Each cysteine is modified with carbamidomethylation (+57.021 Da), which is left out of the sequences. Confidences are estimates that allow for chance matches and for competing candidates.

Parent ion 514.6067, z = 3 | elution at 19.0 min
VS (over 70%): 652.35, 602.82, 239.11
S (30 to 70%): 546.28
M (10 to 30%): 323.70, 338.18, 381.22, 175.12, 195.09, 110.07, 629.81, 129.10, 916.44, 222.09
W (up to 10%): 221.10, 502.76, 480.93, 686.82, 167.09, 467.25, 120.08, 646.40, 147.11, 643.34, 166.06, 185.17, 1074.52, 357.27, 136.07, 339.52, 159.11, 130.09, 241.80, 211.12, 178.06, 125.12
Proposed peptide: THVLSAGDDTTIRR (99%)
Modified residues: none | Formula: C63H108N22O23 | Calculated mass: 1540.7958 Da | Precursor mass error: +1.6 ppm | Bonds covered: 9 of 13 | Organism: Toxoplasma gondii | Residues the ladder does not order: G7-D8, T10-R13
Fragment matches:
| m/z | ion |
|---|---|
| 175.12 | y1+ |
| 646.40 | y5+ |
| 323.70 | y5++ |
| 381.22 | y6++ |
| 467.25 | y8++ |
| 502.76 | y9++ |
| 546.28 | y10++ |
| 602.82 | y11++ |
| 652.35 | y12++ |
| 480.93 | y13+++ |
| 239.11 | b2+ |
| 338.18 | b3+ |
| 916.44 | y8-NH3+ |
| 1074.52 | y10-NH3+ |
| 643.34 | y12-H2O++ |
| 221.10 | b2-H2O+ |
| 211.12 | a2+ |
| 110.07 | imm(H) |

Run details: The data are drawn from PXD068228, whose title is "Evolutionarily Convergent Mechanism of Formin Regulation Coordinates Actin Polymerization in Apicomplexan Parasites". In terms of species, the sample is from Toxoplasma gondii ME49. Conditions of this sample: strain: ME49; extract: in-gel tryptic digest. Digested with trypsin. Acquisition was done on Orbitrap Eclipse.